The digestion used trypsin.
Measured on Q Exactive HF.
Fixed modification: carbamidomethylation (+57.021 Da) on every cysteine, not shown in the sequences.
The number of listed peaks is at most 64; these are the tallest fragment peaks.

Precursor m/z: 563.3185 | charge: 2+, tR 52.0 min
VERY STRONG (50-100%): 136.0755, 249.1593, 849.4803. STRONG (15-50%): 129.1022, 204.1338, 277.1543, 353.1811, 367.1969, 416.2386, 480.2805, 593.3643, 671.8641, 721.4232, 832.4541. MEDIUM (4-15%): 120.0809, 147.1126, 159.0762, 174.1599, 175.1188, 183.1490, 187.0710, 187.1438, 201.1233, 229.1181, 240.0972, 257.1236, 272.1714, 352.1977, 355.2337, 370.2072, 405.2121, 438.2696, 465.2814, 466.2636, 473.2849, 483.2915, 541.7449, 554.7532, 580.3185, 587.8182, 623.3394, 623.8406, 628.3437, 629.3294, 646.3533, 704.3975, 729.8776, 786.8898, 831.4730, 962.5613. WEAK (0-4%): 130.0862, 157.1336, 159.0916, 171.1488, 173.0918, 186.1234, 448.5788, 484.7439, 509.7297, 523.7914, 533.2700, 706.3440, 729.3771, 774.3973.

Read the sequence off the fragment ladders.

Precursor: m/z 563.3185; charge: 2+; neutral mass: 1124.622 Da.

y ladder as read from the C-terminus, with water plus a proton (19.018) as the base:
y1 147.1126: +128.0948 = K
y2 204.1338: +57.0212 = G
y3 367.1969: +163.0631 = Y
y4 480.2805: +113.0836 = L/I
y5 593.3643: +113.0838 = L/I
y6 721.4232: +128.0589 = Q
y7 849.4803: +128.0571 = Q
y8 962.5613: +113.0810 = L/I
What is left from the last y ion to MH+: 163.07 = Y

The b ladder begins at 1.007 (a proton) and is read from the N-terminus:
b2 277.1543: +276.1470 = a gap, perhaps L/I + Y
b3 405.2121: +128.0578 = Q
b4 533.2700: +128.0579 = Q
b5 646.3533: +113.0833 = L/I

Peptide matched to the spectrum: YIQQLLYGK, computed mass 1124.623 Da. Telling L from I takes more than these masses.

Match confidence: 99%
Interpreted peaks:
a2 249.1593
imm. Y 136.0755
y7 849.4803
y7-NH3 832.4541
y3 367.1969
y1-H2O 129.1022
y2 204.1338
y6 721.4232
y4 480.2805
b2 277.1543
y5 593.3643
y6-NH3 704.3975
y8 962.5613
int(IQQ) 370.2072
y1 147.1126
int(QQ) 257.1236
int(IQQL) 483.2915
b5 646.3533
b3 405.2121
int(QLL) 355.2337
b5-H2O 628.3437
b5-NH3 629.3294
b4 533.2700
y2-H2O 186.1234
y1-NH3 130.0862